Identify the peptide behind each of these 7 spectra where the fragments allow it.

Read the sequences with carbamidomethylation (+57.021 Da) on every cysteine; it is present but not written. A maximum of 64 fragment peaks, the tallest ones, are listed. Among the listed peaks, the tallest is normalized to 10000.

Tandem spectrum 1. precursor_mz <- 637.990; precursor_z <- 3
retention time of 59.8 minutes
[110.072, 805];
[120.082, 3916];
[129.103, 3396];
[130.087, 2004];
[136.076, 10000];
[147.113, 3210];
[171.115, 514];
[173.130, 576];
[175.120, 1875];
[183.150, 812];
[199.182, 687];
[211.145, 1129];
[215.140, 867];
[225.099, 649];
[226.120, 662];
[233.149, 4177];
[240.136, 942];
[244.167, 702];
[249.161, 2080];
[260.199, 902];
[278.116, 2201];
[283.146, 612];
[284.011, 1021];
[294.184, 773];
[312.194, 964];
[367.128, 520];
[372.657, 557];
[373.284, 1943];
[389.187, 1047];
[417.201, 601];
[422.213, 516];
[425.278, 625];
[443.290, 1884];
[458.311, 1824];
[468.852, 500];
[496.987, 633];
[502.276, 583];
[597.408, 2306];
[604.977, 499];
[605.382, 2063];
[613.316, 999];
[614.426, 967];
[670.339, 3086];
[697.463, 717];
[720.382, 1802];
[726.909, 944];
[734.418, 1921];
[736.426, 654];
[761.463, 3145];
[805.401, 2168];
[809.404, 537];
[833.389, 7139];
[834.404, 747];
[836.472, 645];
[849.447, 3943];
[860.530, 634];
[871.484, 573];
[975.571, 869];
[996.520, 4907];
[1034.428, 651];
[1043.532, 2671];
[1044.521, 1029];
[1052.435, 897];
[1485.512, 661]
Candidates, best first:
1. EKFMQDASDVM(+15.99)QLLLK 0.90
Elemental formula: C83H138N20O27S2 | Calculated monoisotopic mass: 1910.9482 Da | Bond coverage: 7 of 15 | Neutral mass: 1910.948 Da
Explained peaks:
[110.072, 805] ?;
[120.082, 3916] imm F;
[129.103, 3396] y1-H2O+;
[130.087, 2004] y1-NH3+;
[136.076, 10000] ?;
[147.113, 3210] y1+;
[171.115, 514] ?;
[173.130, 576] ?;
[175.120, 1875] ?;
[183.150, 812] ?;
[199.182, 687] ?;
[211.145, 1129] ?;
[215.140, 867] ?;
[225.099, 649] ?;
[226.120, 662] ?;
[233.149, 4177] ?;
[240.136, 942] b2-H2O+;
[244.167, 702] ?;
[249.161, 2080] ?;
[260.199, 902] y2+;
[278.116, 2201] ?;
[283.146, 612] ?;
[284.011, 1021] ?;
[294.184, 773] ?;
[312.194, 964] ?;
[367.128, 520] ?;
[372.657, 557] ?;
[373.284, 1943] y3+;
[389.187, 1047] internal M(+15.99)QL;
[417.201, 601] ?;
[422.213, 516] ?;
[425.278, 625] ?;
[443.290, 1884] ?;
[458.311, 1824] ?;
[468.852, 500] ?;
[496.987, 633] ?;
[502.276, 583] ?;
[597.408, 2306] y5-NH3+;
[604.977, 499] ?;
[605.382, 2063] ?;
[613.316, 999] ?;
[614.426, 967] y5+;
[670.339, 3086] ?;
[697.463, 717] y6-CH4SO+;
[720.382, 1802] ?;
[726.909, 944] ?;
[734.418, 1921] ?;
[736.426, 654] ?;
[761.463, 3145] y6+;
[805.401, 2168] ?;
[809.404, 537] ?;
[833.389, 7139] ?;
[834.404, 747] ?;
[836.472, 645] ?;
[849.447, 3943] ?;
[860.530, 634] y7+;
[871.484, 573] ?;
[975.571, 869] y8+;
[996.520, 4907] ?;
[1034.428, 651] b9-H2O+;
[1043.532, 2671] ?;
[1044.521, 1029] ?;
[1052.435, 897] b9+;
[1485.512, 661] ?

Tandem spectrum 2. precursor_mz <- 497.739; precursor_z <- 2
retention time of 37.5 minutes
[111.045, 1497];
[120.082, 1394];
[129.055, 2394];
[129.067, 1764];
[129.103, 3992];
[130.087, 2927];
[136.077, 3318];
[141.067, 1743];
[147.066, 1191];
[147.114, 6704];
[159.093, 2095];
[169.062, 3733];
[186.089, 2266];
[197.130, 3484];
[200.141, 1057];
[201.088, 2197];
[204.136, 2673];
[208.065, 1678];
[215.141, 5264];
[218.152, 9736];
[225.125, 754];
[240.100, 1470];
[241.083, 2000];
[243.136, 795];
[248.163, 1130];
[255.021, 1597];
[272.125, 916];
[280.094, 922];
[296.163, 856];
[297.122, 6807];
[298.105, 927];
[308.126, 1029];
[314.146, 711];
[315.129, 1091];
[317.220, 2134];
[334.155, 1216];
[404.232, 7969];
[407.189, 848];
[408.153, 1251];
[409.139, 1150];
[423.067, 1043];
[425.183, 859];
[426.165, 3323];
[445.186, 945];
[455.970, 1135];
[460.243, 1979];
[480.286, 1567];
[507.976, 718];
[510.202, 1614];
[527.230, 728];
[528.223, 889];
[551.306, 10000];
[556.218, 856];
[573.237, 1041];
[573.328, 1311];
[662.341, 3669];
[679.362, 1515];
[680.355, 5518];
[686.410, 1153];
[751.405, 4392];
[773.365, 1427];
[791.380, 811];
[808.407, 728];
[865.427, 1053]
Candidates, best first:
1. EGQQ(+0.98)FWAK 0.75
2. EGQ(+0.98)QFWAK 0.20
The doubt is over which residue is modified.
Neutral mass: 993.463 Da
Explained peaks (best match):
[111.045, 1497] ?;
[120.082, 1394] imm F;
[129.055, 2394] ?;
[129.067, 1764] ?;
[129.103, 3992] y1-H2O+;
[130.087, 2927] y1-NH3+;
[136.077, 3318] ?;
[141.067, 1743] ?;
[147.066, 1191] ?;
[147.114, 6704] y1+;
[159.093, 2095] imm W;
[169.062, 3733] b2-H2O+;
[186.089, 2266] internal GQ;
[197.130, 3484] ?;
[200.141, 1057] y2-H2O+;
[201.088, 2197] ?;
[204.136, 2673] ?;
[208.065, 1678] ?;
[215.141, 5264] ?;
[218.152, 9736] y2+;
[225.125, 754] ?;
[240.100, 1470] ?;
[241.083, 2000] ?;
[243.136, 795] ?;
[248.163, 1130] ?;
[255.021, 1597] ?;
[272.125, 916] ?;
[280.094, 922] ?;
[296.163, 856] ?;
[297.122, 6807] b3-H2O+;
[298.105, 927] b3-NH3+;
[308.126, 1029] ?;
[314.146, 711] ?;
[315.129, 1091] b3+;
[317.220, 2134] ?;
[334.155, 1216] internal FW;
[404.232, 7969] y3+;
[407.189, 848] ?;
[408.153, 1251] ?;
[409.139, 1150] ?;
[423.067, 1043] ?;
[425.183, 859] ?;
[426.165, 3323] b4-H2O+;
[445.186, 945] ?;
[455.970, 1135] ?;
[460.243, 1979] ?;
[480.286, 1567] ?;
[507.976, 718] ?;
[510.202, 1614] ?;
[527.230, 728] ?;
[528.223, 889] ?;
[551.306, 10000] y4+;
[556.218, 856] ?;
[573.237, 1041] b5-H2O+;
[573.328, 1311] ?;
[662.341, 3669] ?;
[679.362, 1515] ?;
[680.355, 5518] ?;
[686.410, 1153] ?;
[751.405, 4392] ?;
[773.365, 1427] ?;
[791.380, 811] y6-NH3+;
[808.407, 728] y6+;
[865.427, 1053] y7+

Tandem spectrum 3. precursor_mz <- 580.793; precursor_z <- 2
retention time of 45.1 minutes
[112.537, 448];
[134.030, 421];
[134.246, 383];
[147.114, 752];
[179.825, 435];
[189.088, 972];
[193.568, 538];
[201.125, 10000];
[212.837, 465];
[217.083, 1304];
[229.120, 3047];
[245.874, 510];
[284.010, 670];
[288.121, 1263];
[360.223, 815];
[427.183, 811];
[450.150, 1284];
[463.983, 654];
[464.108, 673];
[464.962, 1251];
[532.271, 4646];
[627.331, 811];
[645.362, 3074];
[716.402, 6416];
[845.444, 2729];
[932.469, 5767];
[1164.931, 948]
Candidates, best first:
1. N(+0.98)LSEALGDNVK 0.99
Elemental formula: C48H81N13O20 | Calculated monoisotopic mass: 1159.5721 Da | Bond coverage: 7 of 10 | Neutral mass: 1159.571 Da
Explained peaks:
[112.537, 448] ?;
[134.030, 421] ?;
[134.246, 383] ?;
[147.114, 752] y1+;
[179.825, 435] ?;
[189.088, 972] internal SE-CO;
[193.568, 538] ?;
[201.125, 10000] a2+;
[212.837, 465] ?;
[217.083, 1304] internal SE;
[229.120, 3047] b2+;
[245.874, 510] ?;
[284.010, 670] ?;
[288.121, 1263] internal SEA;
[360.223, 815] y3+;
[427.183, 811] b4-H2O+;
[450.150, 1284] ?;
[463.983, 654] ?;
[464.108, 673] ?;
[464.962, 1251] ?;
[532.271, 4646] y5+;
[627.331, 811] ?;
[645.362, 3074] y6+;
[716.402, 6416] y7+;
[845.444, 2729] y8+;
[932.469, 5767] y9+;
[1164.931, 948] ?

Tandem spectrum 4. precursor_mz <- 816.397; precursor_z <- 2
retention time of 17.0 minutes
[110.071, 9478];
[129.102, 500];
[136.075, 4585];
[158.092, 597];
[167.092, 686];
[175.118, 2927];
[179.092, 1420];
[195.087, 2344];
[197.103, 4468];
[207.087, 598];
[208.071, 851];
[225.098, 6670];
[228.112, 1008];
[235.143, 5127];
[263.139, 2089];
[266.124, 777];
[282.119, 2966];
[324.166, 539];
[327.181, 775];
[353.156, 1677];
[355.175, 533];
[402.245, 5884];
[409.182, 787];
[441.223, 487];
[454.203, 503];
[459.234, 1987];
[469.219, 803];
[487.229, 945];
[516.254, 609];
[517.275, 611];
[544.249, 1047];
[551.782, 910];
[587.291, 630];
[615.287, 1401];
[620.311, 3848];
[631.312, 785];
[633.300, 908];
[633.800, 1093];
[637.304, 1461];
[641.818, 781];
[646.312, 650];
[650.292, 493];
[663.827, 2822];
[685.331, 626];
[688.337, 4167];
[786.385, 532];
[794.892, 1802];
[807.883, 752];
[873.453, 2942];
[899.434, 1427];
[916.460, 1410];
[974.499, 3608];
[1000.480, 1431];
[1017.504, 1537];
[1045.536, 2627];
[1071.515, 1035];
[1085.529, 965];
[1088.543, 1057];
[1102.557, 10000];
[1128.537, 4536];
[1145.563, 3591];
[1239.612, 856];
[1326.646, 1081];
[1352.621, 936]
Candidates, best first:
1. (+43.01)-YVSHGATGKGNDQVR 0.85
2. YVSHGATGK(+43.01)GNDQVR 0.15
The doubt is over which residue is modified.
Elemental formula: C67H106N24O24 | Calculated monoisotopic mass: 1630.7812 Da | Bond coverage: 11 of 14 | Neutral mass: 1630.779 Da
Explained peaks (best match):
[110.071, 9478] imm H;
[129.102, 500] ?;
[136.075, 4585] imm Y;
[158.092, 597] y1-NH3+;
[167.092, 686] internal HG-CO;
[175.118, 2927] y1+;
[179.092, 1420] ?;
[195.087, 2344] internal HG;
[197.103, 4468] internal SH-CO;
[207.087, 598] internal SH-H2O;
[208.071, 851] ?;
[225.098, 6670] internal SH;
[228.112, 1008] ?;
[235.143, 5127] ?;
[263.139, 2089] ?;
[266.124, 777] internal HGA;
[282.119, 2966] internal SHG;
[324.166, 539] internal VSH;
[327.181, 775] ?;
[353.156, 1677] internal SHGA;
[355.175, 533] ?;
[402.245, 5884] y3+;
[409.182, 787] ?;
[441.223, 487] ?;
[454.203, 503] ?;
[459.234, 1987] ?;
[469.219, 803] ?;
[487.229, 945] ?;
[516.254, 609] ?;
[517.275, 611] y4+;
[544.249, 1047] ?;
[551.782, 910] y11++;
[587.291, 630] ?;
[615.287, 1401] ?;
[620.311, 3848] y12++;
[631.312, 785] y5+;
[633.300, 908] ?;
[633.800, 1093] ?;
[637.304, 1461] ?;
[641.818, 781] ?;
[646.312, 650] ?;
[650.292, 493] ?;
[663.827, 2822] y13++;
[685.331, 626] ?;
[688.337, 4167] y6+;
[786.385, 532] ?;
[794.892, 1802] ?;
[807.883, 752] prec-NH3++;
[873.453, 2942] y8+;
[899.434, 1427] ?;
[916.460, 1410] ?;
[974.499, 3608] y9+;
[1000.480, 1431] ?;
[1017.504, 1537] ?;
[1045.536, 2627] y10+;
[1071.515, 1035] ?;
[1085.529, 965] y11-NH3+;
[1088.543, 1057] ?;
[1102.557, 10000] y11+;
[1128.537, 4536] ?;
[1145.563, 3591] ?;
[1239.612, 856] y12+;
[1326.646, 1081] y13+;
[1352.621, 936] ?

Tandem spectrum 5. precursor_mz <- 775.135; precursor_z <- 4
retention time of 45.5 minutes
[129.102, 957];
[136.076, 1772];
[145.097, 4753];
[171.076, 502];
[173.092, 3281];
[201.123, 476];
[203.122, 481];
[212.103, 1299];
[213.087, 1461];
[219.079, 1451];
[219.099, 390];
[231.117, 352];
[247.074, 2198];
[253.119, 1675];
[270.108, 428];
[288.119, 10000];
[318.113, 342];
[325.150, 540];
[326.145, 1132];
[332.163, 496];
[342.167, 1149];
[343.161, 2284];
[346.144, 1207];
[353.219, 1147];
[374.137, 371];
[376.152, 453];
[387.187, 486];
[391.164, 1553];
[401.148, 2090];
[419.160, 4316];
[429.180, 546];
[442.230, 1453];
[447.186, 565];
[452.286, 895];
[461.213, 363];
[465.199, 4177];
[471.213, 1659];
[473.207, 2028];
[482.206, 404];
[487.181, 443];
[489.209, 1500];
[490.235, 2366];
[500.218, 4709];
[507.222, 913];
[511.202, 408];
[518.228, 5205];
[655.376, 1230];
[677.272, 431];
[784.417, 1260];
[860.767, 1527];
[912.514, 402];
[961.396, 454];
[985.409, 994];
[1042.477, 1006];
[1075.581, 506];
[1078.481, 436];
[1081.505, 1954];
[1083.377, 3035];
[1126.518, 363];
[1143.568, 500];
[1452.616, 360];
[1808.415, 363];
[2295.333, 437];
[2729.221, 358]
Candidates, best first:
1. TADMVPNGGGGERLSFAPTYYKEGGPPSLK with an M+1 precursor 0.90
Elemental formula: C137H210N36O44S | Calculated monoisotopic mass: 3095.5022 Da | Bond coverage: 8 of 29 | Neutral mass: 3096.511 Da (M+1 peak)
Explained peaks:
[129.102, 957] y1-H2O+;
[136.076, 1772] imm Y;
[145.097, 4753] a2+;
[171.076, 502] ?;
[173.092, 3281] b2+;
[201.123, 476] internal LS;
[203.122, 481] internal MV-CO;
[212.103, 1299] internal PN;
[213.087, 1461] ?;
[219.079, 1451] internal DM-CO;
[219.099, 390] ?;
[231.117, 352] internal MV;
[247.074, 2198] internal DM;
[253.119, 1675] ?;
[270.108, 428] b3-H2O+;
[288.119, 10000] b3+;
[318.113, 342] internal ADM;
[325.150, 540] ?;
[326.145, 1132] internal PNGG;
[332.163, 496] ?;
[342.167, 1149] ?;
[343.161, 2284] ?;
[346.144, 1207] internal DMV;
[353.219, 1147] ?;
[374.137, 371] ?;
[376.152, 453] ?;
[387.187, 486] ?;
[391.164, 1553] a4+;
[401.148, 2090] b4-H2O+;
[419.160, 4316] b4+;
[429.180, 546] ?;
[442.230, 1453] ?;
[447.186, 565] ?;
[452.286, 895] ?;
[461.213, 363] ?;
[465.199, 4177] ?;
[471.213, 1659] ?;
[473.207, 2028] ?;
[482.206, 404] ?;
[487.181, 443] ?;
[489.209, 1500] ?;
[490.235, 2366] a5+;
[500.218, 4709] b5-H2O+;
[507.222, 913] ?;
[511.202, 408] ?;
[518.228, 5205] b5+;
[655.376, 1230] y7+;
[677.272, 431] ?;
[784.417, 1260] y8+;
[860.767, 1527] ?;
[912.514, 402] y9+;
[961.396, 454] ?;
[985.409, 994] ?;
[1042.477, 1006] ?;
[1075.581, 506] y10+;
[1078.481, 436] ?;
[1081.505, 1954] ?;
[1083.377, 3035] ?;
[1126.518, 363] ?;
[1143.568, 500] ?;
[1452.616, 360] ?;
[1808.415, 363] ?;
[2295.333, 437] ?;
[2729.221, 358] ?

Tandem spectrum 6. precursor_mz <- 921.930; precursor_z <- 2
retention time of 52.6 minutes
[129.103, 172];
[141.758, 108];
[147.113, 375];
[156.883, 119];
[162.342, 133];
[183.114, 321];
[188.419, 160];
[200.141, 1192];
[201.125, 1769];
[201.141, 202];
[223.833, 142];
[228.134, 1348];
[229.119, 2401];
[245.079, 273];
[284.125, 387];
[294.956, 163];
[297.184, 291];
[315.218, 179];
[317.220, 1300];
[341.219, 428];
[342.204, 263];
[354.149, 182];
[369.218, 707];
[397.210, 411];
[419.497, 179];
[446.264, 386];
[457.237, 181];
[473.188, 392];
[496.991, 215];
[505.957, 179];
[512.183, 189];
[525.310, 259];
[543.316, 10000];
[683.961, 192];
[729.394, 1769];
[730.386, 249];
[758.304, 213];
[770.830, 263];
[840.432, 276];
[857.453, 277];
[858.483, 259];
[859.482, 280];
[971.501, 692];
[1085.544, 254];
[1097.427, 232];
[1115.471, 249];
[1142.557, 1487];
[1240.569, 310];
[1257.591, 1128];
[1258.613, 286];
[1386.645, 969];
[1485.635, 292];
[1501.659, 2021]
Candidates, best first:
1. N(+0.98)LIDEDGNNQWPEGLK 0.99
Elemental formula: C79H119N21O30 | Calculated monoisotopic mass: 1841.8432 Da | Bond coverage: 13 of 15 | Neutral mass: 1841.845 Da
Explained peaks:
[129.103, 172] y1-H2O+;
[141.758, 108] ?;
[147.113, 375] y1+;
[156.883, 119] ?;
[162.342, 133] ?;
[183.114, 321] ?;
[188.419, 160] ?;
[200.141, 1192] ?;
[201.125, 1769] a2+;
[201.141, 202] ?;
[223.833, 142] ?;
[228.134, 1348] ?;
[229.119, 2401] b2+;
[245.079, 273] internal DE;
[284.125, 387] internal PEG;
[294.956, 163] ?;
[297.184, 291] ?;
[315.218, 179] ?;
[317.220, 1300] y3+;
[341.219, 428] ?;
[342.204, 263] b3+;
[354.149, 182] ?;
[369.218, 707] ?;
[397.210, 411] internal PEGL;
[419.497, 179] ?;
[446.264, 386] y4+;
[457.237, 181] b4+;
[473.188, 392] internal IDED;
[496.991, 215] ?;
[505.957, 179] ?;
[512.183, 189] ?;
[525.310, 259] y5-H2O+;
[543.316, 10000] y5+;
[683.961, 192] ?;
[729.394, 1769] y6+;
[730.386, 249] ?;
[758.304, 213] ?;
[770.830, 263] ?;
[840.432, 276] y7-NH3+;
[857.453, 277] y7+;
[858.483, 259] ?;
[859.482, 280] ?;
[971.501, 692] y8+;
[1085.544, 254] y9+;
[1097.427, 232] ?;
[1115.471, 249] ?;
[1142.557, 1487] y10+;
[1240.569, 310] y11-NH3+;
[1257.591, 1128] y11+;
[1258.613, 286] ?;
[1386.645, 969] y12+;
[1485.635, 292] ?;
[1501.659, 2021] y13+

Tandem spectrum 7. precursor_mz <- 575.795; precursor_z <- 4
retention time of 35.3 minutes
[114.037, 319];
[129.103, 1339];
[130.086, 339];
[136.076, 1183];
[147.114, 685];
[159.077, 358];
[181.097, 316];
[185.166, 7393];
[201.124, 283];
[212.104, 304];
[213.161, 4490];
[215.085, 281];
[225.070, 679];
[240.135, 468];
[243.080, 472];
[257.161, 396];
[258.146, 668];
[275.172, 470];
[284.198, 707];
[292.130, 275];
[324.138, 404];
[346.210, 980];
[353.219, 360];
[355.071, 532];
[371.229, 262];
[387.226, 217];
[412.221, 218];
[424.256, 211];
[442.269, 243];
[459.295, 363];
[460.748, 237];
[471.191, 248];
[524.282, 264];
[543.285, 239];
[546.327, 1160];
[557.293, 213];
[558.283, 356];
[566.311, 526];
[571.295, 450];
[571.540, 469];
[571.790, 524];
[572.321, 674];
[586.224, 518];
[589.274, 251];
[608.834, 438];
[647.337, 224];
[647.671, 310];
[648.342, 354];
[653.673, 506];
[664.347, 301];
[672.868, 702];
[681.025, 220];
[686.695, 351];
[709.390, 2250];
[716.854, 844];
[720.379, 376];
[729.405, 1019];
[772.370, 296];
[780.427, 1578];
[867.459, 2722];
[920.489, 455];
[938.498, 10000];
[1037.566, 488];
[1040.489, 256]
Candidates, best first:
1. (+43.01)-MASSNTVLM(+15.99)RLVASAYSIAQK 0.45
2. (+43.01)-M(+15.99)ASSNTVLMRLVASAYSIAQK 0.40
The doubt is over which residue is modified.
Neutral mass: 2299.151 Da
Explained peaks (best match):
[114.037, 319] ?;
[129.103, 1339] y1-H2O+;
[130.086, 339] y1-NH3+;
[136.076, 1183] imm Y;
[147.114, 685] y1+;
[159.077, 358] internal AS;
[181.097, 316] ?;
[185.166, 7393] internal VL-CO;
[201.124, 283] internal TV;
[212.104, 304] ?;
[213.161, 4490] internal VL;
[215.085, 281] ?;
[225.070, 679] ?;
[240.135, 468] ?;
[243.080, 472] ?;
[257.161, 396] y2-H2O+;
[258.146, 668] y2-NH3+;
[275.172, 470] y2+;
[284.198, 707] internal LVA;
[292.130, 275] ?;
[324.138, 404] ?;
[346.210, 980] y3+;
[353.219, 360] ?;
[355.071, 532] ?;
[371.229, 262] internal LVAS;
[387.226, 217] ?;
[412.221, 218] ?;
[424.256, 211] ?;
[442.269, 243] y4-NH3+;
[459.295, 363] y4+;
[460.748, 237] y9-H2O++;
[471.191, 248] ?;
[524.282, 264] ?;
[543.285, 239] ?;
[546.327, 1160] y5+;
[557.293, 213] ?;
[558.283, 356] ?;
[566.311, 526] ?;
[571.295, 450] prec-H2O++++;
[571.540, 469] prec-NH3++++;
[571.790, 524] prec-NH3++++ 13C;
[572.321, 674] ?;
[586.224, 518] ?;
[589.274, 251] ?;
[608.834, 438] ?;
[647.337, 224] ?;
[647.671, 310] ?;
[648.342, 354] ?;
[653.673, 506] ?;
[664.347, 301] ?;
[672.868, 702] ?;
[681.025, 220] ?;
[686.695, 351] ?;
[709.390, 2250] y6+;
[716.854, 844] ?;
[720.379, 376] ?;
[729.405, 1019] ?;
[772.370, 296] ?;
[780.427, 1578] y7+;
[867.459, 2722] y8+;
[920.489, 455] y9-H2O+;
[938.498, 10000] y9+;
[1037.566, 488] y10+;
[1040.489, 256] ?

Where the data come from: Species sampled: Homo sapiens. Proteins were subjected to digestion with trypsin. The fragments were produced by HCD.